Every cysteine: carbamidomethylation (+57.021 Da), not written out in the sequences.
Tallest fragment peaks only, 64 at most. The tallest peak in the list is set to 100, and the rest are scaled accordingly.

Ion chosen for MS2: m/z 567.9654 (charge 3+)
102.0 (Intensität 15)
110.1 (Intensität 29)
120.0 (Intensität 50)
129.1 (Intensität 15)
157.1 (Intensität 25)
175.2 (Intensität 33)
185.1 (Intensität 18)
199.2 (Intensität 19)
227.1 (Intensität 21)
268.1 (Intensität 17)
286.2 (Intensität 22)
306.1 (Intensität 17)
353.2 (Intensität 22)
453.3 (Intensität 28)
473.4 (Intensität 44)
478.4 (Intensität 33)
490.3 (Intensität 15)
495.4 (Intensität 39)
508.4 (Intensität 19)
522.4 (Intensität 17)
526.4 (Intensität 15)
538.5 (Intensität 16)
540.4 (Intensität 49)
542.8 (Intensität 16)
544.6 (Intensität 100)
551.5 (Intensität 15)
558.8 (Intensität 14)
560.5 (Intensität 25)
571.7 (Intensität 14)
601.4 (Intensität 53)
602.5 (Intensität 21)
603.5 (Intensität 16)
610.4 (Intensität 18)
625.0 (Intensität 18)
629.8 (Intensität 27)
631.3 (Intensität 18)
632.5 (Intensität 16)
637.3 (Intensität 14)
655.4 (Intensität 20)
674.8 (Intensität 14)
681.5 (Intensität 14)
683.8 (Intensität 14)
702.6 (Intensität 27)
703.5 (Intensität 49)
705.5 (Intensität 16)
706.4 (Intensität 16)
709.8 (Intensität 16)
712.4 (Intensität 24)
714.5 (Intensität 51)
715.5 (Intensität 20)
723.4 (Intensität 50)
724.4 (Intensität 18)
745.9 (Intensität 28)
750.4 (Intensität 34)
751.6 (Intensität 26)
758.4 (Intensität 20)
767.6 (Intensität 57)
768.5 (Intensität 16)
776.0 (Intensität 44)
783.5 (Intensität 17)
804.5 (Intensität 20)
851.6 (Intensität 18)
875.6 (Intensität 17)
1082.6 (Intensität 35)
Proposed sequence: APEFDGEEILQGLKR
Estimated confidence: confident, 99%
Modified residues: none
Precursor mass error: +0.6 ppm
Matched intensity: 28%
Bond coverage: 6 of 14
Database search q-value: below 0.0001
Protein: Uncharacterized protein (TGME49_200450, S8GIA8)
Observed mass: 1700.874 Da
Order not shown by the fragments: E3-I9, G12-K14
Fragment annotation:
544.6 → y14 3+
767.6 → y13 2+
601.4 → y5
714.5 → y6
120.0 → F immonium
473.4 → y4
175.2 → y1
286.2 → y2-NH3
602.5 → y5 M+1
715.5 → y6 M+1
551.5 → b10 2+

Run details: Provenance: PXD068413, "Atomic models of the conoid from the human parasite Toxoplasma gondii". The biological material was derived from Toxoplasma gondii. The proteins had been digested by trypsin. Instrument for these spectra: Orbitrap Eclipse. Expect fragment mass errors of up to 0.5 m/z.